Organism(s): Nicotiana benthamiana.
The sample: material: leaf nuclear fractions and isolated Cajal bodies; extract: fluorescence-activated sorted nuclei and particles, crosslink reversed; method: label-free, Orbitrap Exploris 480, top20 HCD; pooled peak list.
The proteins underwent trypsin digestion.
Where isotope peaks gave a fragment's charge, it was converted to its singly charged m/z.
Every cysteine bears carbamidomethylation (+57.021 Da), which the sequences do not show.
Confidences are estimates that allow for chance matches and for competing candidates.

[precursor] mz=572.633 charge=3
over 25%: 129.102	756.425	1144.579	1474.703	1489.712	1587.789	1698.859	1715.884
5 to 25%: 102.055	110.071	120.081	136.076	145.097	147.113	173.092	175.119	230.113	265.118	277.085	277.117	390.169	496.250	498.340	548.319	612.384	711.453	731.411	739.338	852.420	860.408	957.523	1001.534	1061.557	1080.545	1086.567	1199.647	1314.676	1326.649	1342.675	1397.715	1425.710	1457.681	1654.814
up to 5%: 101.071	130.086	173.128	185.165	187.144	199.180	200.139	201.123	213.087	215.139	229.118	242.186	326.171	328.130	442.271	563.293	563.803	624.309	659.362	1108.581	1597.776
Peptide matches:
- KLCDIEAQENALRR | high
Matched intensity: 37% | Bonds covered: 7 of 13 | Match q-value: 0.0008 | Stretches of unproven order: A7-R13
Interpreted peaks:
175.119	y1
957.523	y8
1086.567	y9
1199.647	y10
1314.676	y11
1474.703	y12
1587.789	y13
242.186	b2
1457.681	y12-NH3
1715.884	p
101.071	immonium Q
102.055	immonium E